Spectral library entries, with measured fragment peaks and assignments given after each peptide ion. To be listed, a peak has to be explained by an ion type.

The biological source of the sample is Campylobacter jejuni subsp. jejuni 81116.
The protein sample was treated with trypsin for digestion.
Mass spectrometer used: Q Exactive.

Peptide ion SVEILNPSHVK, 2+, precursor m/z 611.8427
BEGIN PEAKS
    [102.06, 14.1] <imm(E)>
    [110.07, 56.1] <imm(H)>
    [130.08, 19.4] <y1-NH3>
    [147.11, 24.2] <y1>
    [159.11, 100.0] <a2>
    [187.11, 55.2] <b2>
    [237.14, 7.7] <int. HV>
    [304.14, 4.1] <int. PSH-H2O>
    [316.15, 44.5] <b3>
    [322.15, 8.6] <int. PSH>
    [383.24, 12.4] <y3>
    [421.22, 7.4] <int. PSHV>
    [429.24, 8.1] <b4>
    [470.27, 6.3] <y4>
    [567.33, 39.8] <y5>
    [664.34, 5.9] <y6-NH3>
    [681.37, 24.5] <y6>
    [794.45, 32.6] <y7>
    [907.54, 13.5] <y8>
    [1018.57, 6.7] <y9-H2O>
    [1036.58, 20.7] <y9>
END PEAKS
Confidence: 99%